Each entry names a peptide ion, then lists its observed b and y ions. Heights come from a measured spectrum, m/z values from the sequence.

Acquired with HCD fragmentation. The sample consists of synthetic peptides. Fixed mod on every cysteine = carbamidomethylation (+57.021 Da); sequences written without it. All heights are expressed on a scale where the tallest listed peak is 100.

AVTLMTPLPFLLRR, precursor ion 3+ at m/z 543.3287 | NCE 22
171.1128	17	b2
175.1190	1	y1
272.1605	8	b3
385.2445	2	b4
506.3268	7	y8^2
516.2850	1	b5
556.8506	17	y9^2
617.3327	1	b6
622.3708	54	y10^2
678.9128	24	y11^2
729.4367	100	y12^2
778.9709	1	y13^2

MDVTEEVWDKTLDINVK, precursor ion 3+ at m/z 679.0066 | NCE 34
147.1128	82	y1
246.1812	31	y2
247.0747	100	b2
346.1431	15	b3
360.2242	13	y3
473.3082	17	y4
588.3351	20	y5
616.3377	18	y10^2
665.8719	13	y11^2
701.4192	17	y6
730.3932	19	y12^2
794.9145	18	y13^2
802.4669	34	y7
845.4384	33	y14^2
930.5618	32	y8
952.4860	18	y16^2
1045.5887	34	y9
1231.6681	36	y10
1330.7366	13	y11

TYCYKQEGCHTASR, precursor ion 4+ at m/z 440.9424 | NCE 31
175.1190	11	y1
217.6215	1	y4^2
262.1510	7	y2
265.1183	11	b2
286.1510	19	y5^2
333.1881	26	y3
366.1663	5	y6^2
391.8525	4	y10^3
394.6770	18	y7^2
425.1489	3	b3
434.2358	55	y4
446.2069	14	y11^3
459.1983	10	y8^2
499.5505	100	y12^3
515.7186	5	b8^2
523.2276	13	y9^2
553.9049	39	y13^3
571.2947	20	y5
587.2751	36	y10^2
664.2634	1	b10^2
668.8068	22	y11^2
731.3253	4	y6
748.8221	6	y12^2
788.3468	9	y7
917.3894	8	y8
1030.4298	1	b8
1045.4480	7	y9